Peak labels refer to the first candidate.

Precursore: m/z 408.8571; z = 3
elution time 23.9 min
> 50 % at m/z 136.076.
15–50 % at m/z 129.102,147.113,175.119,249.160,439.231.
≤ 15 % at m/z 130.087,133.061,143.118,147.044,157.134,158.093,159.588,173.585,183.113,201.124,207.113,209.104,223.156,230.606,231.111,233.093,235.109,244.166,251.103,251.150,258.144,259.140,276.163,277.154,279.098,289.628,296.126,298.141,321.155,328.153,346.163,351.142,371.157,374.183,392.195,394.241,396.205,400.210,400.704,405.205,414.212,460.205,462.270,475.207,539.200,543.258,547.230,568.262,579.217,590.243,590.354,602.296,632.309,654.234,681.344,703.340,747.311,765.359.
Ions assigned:
ion	m/z
immonium Y	136.08
y1-NH3+	158.09
b3++	173.59
y1+	175.12
b2+	209.10
b4++	230.61
y2-NH3+	259.14
b3-H2O+	328.15
b3+	346.16
y3+	439.23
b4+	460.21
b7++	475.21
y4+	602.30
y5+	765.36
Proposed peptide: HAHNYYYTR
Conf.: 0.99
Mods: none
Elemental formula: C56H73N17O15
Calculated mass: 1223.5472 Da
Intensity explained: 43%
Backbone bonds with an ion: 7 of 8
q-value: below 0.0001
Source protein: NADH dehydrogenase [ubiquinone] 1 alpha subcomplex subunit 7 (101746922, A0A8R2ASW7)
Organism: Bombyx mori
Measured neutral mass: 1223.549 Da
Residues the ladder does not order: H1-A2

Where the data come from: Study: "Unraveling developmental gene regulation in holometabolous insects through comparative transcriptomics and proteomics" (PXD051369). Origin (species): Bombyx mori. Enzyme: trypsin. Setup: Orbitrap Exploris 480, HCD.